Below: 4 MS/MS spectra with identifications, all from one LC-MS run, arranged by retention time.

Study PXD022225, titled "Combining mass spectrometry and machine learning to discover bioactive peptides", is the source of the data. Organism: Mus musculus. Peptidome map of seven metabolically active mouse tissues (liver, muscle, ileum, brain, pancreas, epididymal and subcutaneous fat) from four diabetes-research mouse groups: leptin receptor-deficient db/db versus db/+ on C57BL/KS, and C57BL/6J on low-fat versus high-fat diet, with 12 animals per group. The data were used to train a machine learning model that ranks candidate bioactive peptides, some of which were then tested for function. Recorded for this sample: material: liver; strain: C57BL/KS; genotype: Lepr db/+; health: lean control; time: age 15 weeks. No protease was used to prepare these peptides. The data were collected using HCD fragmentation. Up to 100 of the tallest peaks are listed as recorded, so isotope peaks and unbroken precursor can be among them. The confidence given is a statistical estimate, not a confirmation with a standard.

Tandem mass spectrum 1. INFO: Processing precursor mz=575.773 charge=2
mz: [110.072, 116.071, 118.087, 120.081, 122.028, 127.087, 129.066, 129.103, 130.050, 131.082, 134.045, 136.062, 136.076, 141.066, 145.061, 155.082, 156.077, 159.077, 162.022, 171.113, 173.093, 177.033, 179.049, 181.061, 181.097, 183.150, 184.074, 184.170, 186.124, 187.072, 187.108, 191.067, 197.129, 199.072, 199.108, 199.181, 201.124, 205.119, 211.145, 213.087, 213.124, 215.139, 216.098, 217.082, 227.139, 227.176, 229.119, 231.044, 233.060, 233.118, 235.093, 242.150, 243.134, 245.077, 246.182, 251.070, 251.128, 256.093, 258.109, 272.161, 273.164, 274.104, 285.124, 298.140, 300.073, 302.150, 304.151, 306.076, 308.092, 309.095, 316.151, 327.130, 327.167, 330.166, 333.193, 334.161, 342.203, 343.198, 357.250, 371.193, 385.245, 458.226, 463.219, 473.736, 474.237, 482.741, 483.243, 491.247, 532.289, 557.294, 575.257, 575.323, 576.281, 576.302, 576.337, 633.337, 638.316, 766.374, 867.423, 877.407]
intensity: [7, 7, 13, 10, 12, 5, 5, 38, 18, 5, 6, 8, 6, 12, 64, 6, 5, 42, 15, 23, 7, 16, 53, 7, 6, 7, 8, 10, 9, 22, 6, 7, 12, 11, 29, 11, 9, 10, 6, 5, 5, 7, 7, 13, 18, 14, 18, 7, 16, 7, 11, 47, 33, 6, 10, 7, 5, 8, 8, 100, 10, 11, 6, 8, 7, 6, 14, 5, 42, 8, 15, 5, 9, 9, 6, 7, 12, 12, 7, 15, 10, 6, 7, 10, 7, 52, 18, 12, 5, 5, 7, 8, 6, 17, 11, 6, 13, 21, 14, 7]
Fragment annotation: y1 134.045; y2 235.093; y5 491.247; y6 638.316; y8 766.374; y9 867.423; y10^2 482.741; b2 187.072; y2-18 217.082; y10-18^2 473.736; a2 159.077; imm(F) 120.081; y10-18^2 13C 474.237; y10^2 13C 483.243
Top candidate: ADPTGAFGKATD [near certain, 99%]
Order not fixed by the main ion series: A1-D2, G5-A6, G8-A10

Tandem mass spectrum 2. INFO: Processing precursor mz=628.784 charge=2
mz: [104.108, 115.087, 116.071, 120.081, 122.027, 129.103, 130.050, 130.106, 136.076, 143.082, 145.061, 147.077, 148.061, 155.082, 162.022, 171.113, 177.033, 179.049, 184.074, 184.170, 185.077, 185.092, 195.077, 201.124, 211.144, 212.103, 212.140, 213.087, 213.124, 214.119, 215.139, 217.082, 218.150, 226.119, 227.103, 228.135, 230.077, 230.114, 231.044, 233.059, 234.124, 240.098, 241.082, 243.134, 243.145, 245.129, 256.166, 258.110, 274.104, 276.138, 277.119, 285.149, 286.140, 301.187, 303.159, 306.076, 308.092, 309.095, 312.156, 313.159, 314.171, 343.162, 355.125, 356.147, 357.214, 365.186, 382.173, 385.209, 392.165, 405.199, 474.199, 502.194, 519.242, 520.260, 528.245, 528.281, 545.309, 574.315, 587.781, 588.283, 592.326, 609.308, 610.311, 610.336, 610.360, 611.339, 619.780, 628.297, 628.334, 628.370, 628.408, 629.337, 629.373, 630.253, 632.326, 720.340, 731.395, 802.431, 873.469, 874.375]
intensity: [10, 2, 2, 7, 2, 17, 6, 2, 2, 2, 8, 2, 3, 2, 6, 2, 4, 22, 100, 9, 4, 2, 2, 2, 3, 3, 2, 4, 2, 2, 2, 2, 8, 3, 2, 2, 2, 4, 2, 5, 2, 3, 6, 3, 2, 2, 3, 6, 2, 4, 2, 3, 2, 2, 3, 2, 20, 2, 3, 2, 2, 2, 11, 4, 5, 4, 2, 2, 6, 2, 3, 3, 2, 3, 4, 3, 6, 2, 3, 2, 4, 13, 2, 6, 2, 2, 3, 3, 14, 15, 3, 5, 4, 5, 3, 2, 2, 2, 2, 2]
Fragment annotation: y2 218.150; y3 365.186; y5 609.308; b2 258.110; y2-17 201.124; y3-64 301.187; y5-64 545.309; y6-18 720.340; b2-18 240.098; b2-17 241.082; b3-17 355.125; b4-17 502.194; b7-18 874.375; a2 230.114; p-18^2 619.780; imm(F) 120.081; y5 13C 610.311
Top candidate: QENFEPFM(+15.99)KA [near certain, 99%]
Order not fixed by the main ion series: Q1-E2, N3-E5, P6-F7, K9-A10

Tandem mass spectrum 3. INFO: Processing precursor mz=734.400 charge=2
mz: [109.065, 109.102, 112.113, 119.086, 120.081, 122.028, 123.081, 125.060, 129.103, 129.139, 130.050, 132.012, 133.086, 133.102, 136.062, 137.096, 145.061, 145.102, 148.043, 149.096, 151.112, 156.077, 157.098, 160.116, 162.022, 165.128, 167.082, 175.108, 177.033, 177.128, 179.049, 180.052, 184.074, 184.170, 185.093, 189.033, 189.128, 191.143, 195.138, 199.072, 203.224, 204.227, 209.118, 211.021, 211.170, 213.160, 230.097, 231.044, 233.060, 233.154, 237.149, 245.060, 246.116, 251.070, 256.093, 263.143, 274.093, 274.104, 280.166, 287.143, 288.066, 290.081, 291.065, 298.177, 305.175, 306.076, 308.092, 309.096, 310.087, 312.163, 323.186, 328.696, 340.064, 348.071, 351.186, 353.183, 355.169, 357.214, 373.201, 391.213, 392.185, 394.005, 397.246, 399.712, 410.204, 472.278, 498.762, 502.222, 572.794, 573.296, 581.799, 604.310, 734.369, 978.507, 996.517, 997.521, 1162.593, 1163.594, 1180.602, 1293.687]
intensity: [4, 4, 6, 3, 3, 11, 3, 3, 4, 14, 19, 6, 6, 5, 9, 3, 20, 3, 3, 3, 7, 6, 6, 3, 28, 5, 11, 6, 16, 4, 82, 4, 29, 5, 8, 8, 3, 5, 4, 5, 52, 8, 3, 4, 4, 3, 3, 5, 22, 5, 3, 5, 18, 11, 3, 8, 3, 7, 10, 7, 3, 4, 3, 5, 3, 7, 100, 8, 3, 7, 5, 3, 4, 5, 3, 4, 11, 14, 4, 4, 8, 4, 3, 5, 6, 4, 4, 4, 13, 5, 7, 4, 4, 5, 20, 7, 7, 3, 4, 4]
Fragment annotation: y2 175.108; y5 472.278; b2 185.093; b4 353.183; b5 410.204; b7 604.310; b11 996.517; b13 1180.602; b14 1293.687; y4-18 357.214; b2-18 167.082; b11-18 978.507; b13-18 1162.593; a2 157.098; b11 13C 997.521; b13-18 13C 1163.594
Top candidate: SPPAGPPPPPTPSLVG [very likely, 90%]
Order not fixed by the main ion series: S1-P2, P3-A4, P8-T11, P12-S13, V15-G16

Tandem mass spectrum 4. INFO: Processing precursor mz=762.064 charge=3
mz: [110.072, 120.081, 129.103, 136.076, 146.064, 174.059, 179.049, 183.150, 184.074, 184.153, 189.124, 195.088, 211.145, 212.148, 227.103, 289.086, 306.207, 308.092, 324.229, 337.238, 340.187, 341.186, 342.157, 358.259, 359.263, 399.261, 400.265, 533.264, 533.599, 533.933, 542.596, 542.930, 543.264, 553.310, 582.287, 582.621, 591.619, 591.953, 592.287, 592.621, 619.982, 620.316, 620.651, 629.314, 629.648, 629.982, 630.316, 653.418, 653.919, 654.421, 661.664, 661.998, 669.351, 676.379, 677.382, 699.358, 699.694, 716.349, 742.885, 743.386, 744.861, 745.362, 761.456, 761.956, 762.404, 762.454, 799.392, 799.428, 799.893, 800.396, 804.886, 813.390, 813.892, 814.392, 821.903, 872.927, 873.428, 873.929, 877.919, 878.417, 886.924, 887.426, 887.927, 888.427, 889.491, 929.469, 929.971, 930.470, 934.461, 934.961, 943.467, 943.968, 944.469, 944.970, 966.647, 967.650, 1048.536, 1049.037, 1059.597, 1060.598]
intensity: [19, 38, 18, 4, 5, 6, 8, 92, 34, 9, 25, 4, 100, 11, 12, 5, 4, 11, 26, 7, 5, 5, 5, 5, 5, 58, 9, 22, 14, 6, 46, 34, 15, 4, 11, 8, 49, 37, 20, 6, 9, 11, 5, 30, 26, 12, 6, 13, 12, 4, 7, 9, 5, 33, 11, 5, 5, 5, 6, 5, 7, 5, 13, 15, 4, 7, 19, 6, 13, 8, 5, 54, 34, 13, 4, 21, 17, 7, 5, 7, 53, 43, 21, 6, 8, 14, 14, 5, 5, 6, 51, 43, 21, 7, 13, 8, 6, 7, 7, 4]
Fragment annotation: y2 189.124; y4 399.261; b1 174.059; b2 289.086; b12^2 716.349; b13^2 744.861; b14^2 813.390; b15^2 886.924; b16^2 943.467; b18^2 1048.536; b15-18^2 877.919; b15-17^2 878.417; b16-18^2 934.461; a1 146.064; internal-IPI 324.229; internal-GHF 342.157; imm(H) 110.072; imm(F) 120.081; y4 13C 400.265; b13^2 13C 745.362; b14^2 13C 813.892; b14^2 13C2 814.392; b15^2 13C 887.426; b15^2 13C2 887.927; b15^2 13C3 888.427; b16-18^2 13C 934.961; b16^2 13C 943.968; b16^2 13C2 944.469; b16^2 13C3 944.970; b18^2 13C 1049.037
Top candidate: (+42.01)-MDSKQQTVRLSDGHFIPILG [very likely, 90%]
Order not fixed by the main ion series: S3-D12, P17-I18, L19-G20